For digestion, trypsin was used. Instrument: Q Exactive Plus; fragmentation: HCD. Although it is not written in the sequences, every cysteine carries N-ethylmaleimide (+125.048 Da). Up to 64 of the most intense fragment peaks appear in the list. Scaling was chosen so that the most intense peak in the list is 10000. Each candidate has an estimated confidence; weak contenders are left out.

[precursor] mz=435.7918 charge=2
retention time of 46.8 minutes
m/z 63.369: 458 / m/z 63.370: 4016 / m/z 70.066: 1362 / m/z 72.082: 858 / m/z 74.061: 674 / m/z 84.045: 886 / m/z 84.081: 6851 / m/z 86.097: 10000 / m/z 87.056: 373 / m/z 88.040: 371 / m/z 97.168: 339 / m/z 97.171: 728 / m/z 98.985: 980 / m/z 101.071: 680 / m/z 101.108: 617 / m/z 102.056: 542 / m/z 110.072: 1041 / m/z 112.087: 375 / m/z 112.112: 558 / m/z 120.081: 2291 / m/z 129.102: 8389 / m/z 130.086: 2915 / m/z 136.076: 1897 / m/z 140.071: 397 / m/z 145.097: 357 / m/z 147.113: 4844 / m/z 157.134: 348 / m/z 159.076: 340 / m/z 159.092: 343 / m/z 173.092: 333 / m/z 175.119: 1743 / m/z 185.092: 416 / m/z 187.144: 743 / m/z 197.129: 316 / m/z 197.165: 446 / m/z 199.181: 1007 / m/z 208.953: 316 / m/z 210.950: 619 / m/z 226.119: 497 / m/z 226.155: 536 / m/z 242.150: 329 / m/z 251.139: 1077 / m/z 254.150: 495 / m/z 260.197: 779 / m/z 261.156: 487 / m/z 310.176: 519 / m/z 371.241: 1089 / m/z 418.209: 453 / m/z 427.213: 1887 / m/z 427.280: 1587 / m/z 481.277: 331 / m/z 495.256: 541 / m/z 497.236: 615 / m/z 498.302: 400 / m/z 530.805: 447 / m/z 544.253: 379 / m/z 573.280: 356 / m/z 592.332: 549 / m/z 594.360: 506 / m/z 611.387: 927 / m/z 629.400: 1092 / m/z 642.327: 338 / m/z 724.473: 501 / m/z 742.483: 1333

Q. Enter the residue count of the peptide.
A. 7 residues long.

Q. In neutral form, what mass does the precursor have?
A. 869.569 Da; that is (m/z − 1.00728) times 2.

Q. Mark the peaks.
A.
147.113: y1
260.197: y2
629.400: y5
742.483: y6
498.302: b4
611.387: b5
724.473: b6
129.102: y1-H2O
130.086: y1-NH3
481.277: b4-NH3
594.360: b5-NH3
101.108: a1
427.280: precursor-NH3 2+
84.045: Q-NH3 immonium
84.081: K-NH3 immonium
86.097: L/I immonium
101.071: Q immonium

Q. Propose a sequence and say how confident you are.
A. KLQQIIK - highly likely, 95%

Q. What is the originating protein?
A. non-specific serine/threonine protein kinase (sti, M9PI41), residues 518 to 524 (not unique: other genes encoding it, 2).